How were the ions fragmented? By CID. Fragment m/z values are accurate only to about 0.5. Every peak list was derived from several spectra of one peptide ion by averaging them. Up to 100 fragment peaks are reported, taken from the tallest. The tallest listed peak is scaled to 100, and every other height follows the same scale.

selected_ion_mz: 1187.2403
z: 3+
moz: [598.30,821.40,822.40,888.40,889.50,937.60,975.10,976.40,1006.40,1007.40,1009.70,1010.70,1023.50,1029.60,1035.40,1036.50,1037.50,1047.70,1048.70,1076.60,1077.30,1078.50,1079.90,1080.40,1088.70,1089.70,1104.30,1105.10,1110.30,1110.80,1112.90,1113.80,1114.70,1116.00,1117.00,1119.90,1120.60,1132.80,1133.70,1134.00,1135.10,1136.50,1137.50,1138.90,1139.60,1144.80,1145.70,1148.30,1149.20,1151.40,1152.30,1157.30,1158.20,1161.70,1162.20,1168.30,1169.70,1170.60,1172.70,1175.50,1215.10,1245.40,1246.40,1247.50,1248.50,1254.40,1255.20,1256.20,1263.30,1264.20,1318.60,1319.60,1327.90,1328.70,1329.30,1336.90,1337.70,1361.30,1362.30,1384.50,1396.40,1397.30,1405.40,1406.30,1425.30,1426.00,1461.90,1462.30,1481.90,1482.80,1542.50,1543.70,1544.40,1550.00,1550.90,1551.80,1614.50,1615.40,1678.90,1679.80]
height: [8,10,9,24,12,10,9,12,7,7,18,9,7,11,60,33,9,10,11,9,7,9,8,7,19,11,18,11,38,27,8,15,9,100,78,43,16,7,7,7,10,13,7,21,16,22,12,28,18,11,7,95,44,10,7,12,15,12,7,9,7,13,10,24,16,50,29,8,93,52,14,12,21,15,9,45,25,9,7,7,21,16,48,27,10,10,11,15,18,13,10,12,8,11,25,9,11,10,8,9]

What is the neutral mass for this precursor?
Evaluating 3 × (m/z − 1.00728) gives 3558.699 Da.

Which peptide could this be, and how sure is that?
VDLFYLHFPDHGTPIEETLQAC(cam)HQLHQEGK - 0.99

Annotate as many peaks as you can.
598.30 -> y5 | 888.40 -> b7 | 889.50 -> b7 iso1 | 976.40 -> y8 | 1006.40 -> b17++ | 1007.40 -> a8 | 1009.70 -> y17++ | 1035.40 -> b8 | 1036.50 -> b8 iso1 | 1088.70 -> y19++ | 1112.90 -> b19++ | 1116.00 -> y28+++ | 1119.90 -> b28+++ | 1136.50 -> y9 | 1137.50 -> y9 iso1 | 1157.30 -> y20++ | 1247.50 -> b10 | 1248.50 -> b10 iso1 | 1263.30 -> y22++ | 1336.90 -> y23++ | 1361.30 -> b23++ | 1384.50 -> b11 | 1405.40 -> y24++ | 1425.30 -> b24++ | 1461.90 -> y25++ | 1481.90 -> b25++ | 1614.50 -> b27++

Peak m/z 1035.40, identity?
The ion b8 accounts for m/z 1035.40: the first 8 residues (VDLFYLHF), charge 1+.

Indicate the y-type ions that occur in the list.
y5, y8, y9, y17, y19, y20, y22, y23, y24, y25 and y28.